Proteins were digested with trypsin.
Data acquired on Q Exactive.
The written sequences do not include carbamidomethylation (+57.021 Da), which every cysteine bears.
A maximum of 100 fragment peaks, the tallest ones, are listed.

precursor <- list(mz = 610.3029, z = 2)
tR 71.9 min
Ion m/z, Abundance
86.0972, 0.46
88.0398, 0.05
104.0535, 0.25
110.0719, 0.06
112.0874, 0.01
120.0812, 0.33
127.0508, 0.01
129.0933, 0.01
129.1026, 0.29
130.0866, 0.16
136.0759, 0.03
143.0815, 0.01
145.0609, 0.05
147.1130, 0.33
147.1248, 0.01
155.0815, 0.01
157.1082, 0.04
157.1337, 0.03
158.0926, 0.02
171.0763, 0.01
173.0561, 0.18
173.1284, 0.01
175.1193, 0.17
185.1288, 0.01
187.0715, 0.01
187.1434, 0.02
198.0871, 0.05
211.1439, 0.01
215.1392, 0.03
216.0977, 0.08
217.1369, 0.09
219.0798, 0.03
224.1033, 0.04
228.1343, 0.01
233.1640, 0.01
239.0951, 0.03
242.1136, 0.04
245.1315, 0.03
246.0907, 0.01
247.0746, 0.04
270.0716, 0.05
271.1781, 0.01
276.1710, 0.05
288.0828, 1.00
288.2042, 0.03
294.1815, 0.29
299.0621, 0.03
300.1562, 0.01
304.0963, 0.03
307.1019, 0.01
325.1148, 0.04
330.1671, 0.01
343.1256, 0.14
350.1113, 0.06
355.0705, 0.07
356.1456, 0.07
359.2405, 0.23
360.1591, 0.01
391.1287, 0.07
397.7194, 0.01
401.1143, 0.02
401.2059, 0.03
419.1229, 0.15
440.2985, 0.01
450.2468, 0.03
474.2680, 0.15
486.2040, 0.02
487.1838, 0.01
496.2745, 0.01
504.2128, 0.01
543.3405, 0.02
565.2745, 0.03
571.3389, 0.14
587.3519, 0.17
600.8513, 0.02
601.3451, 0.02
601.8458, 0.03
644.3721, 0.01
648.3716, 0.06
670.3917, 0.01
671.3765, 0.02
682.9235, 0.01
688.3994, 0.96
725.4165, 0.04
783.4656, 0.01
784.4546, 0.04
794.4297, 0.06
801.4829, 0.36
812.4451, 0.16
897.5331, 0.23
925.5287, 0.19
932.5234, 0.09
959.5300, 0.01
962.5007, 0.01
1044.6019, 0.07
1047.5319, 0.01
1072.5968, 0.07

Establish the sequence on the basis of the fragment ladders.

The precursor ion at m/z 610.3029 carries charge 2+, so its neutral mass is 1218.591 Da.

y series | from C-terminus | start H2O + H+ (19.018):
y1 175.1193: +156.1015 = R
y2 288.2042: +113.0849 = L/I
y3 359.2405: +71.0363 = A
y4 474.2680: +115.0275 = D
y5 587.3519: +113.0839 = L/I
y6 688.3994: +101.0475 = T
y7 801.4829: +113.0835 = L/I
y8 932.5234: +131.0405 = M
Whole peptide (MH+) minus the last y ion: 287.08 = an unread stretch

The b ions, taken from the N-terminus, build up from a proton (1.007):
b2 173.0561: +172.0488 = a gap consistent with D + G
b3 288.0828: +115.0267 = D
b4 419.1229: +131.0401 = M

The steps fix [172.0488]DMLTLDALR, where a mass stands for residues that they leave open. L is written for L/I.

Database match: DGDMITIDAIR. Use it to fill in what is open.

172.0488: DG, 172.048 by calculation
Whole peptide: calculated 1218.591 Da, measured 1218.591.

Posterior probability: 99%
Peak identities:
ion	m/z
immonium L/I	86.0972
a1	88.0398
immonium M	104.0535
immonium R-NH3	112.0874
a2	145.0609
y1-H2O	157.1082
int(AI-CO)	157.1337
y1-NH3	158.0926
b2	173.0561
y1	175.1193
int(AI)	185.1288
int(DA)	187.0715
int(IT-CO)	187.1434
int(IT)	215.1392
int(MI-CO)	217.1369
int(DM-CO)	219.0798
int(MI)	245.1315
int(DM)	247.0746
b3-H2O	270.0716
y2-NH3	271.1781
b3	288.0828
y2	288.2042
y5(2+)	294.1815
int(IDA)	300.1562
int(GDM)	304.0963
int(TID)	330.1671
y3	359.2405
int(DMI)	360.1591
a4	391.1287
b4-H2O	401.1143
int(TIDA)	401.2059
b4	419.1229
y4	474.2680
y5	587.3519
y6-H2O	670.3917
y6-NH3	671.3765
y6	688.3994
y7-H2O	783.4656
y7-NH3	784.4546
y7	801.4829
y8	932.5234